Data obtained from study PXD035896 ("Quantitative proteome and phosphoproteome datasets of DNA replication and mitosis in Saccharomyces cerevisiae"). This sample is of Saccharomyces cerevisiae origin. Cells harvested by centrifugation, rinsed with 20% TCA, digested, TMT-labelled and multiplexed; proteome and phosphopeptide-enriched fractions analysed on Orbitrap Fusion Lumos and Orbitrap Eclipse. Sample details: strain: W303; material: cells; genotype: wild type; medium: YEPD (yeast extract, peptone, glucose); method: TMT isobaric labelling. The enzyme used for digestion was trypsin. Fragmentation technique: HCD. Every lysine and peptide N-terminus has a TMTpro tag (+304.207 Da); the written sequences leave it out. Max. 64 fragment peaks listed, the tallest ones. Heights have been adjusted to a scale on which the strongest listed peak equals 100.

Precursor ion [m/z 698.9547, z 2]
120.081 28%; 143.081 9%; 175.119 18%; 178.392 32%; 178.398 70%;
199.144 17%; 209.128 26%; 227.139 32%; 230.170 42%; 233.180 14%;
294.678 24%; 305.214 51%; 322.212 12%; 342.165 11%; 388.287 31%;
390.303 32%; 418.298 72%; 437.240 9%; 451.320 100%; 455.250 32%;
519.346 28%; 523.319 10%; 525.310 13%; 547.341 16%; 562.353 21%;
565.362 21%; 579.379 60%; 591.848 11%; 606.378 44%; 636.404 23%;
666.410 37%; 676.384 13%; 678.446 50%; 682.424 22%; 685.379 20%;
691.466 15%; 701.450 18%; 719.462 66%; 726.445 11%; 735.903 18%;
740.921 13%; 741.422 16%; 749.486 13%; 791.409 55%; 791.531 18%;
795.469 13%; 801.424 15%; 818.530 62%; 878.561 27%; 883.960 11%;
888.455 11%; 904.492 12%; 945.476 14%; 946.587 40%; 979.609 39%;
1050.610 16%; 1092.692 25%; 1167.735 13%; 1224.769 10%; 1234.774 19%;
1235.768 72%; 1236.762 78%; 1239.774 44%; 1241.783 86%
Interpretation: LTSIVQK 0.65; or LTSLVQK 0.30
Neutral mass: 1395.895 Da
What each peak is (best match): intact tag = 305.214; a1 = 390.303; b1 = 418.298; y1 = 451.320; b2 = 519.346; y2-NH3 = 562.353; y2 = 579.379; b3 = 606.378; y3 = 678.446; a4 = 691.466; b4-H2O = 701.450; b4 = 719.462; y4 = 791.531; b5 = 818.530; y5 = 878.561; b6 = 946.587; y6 = 979.609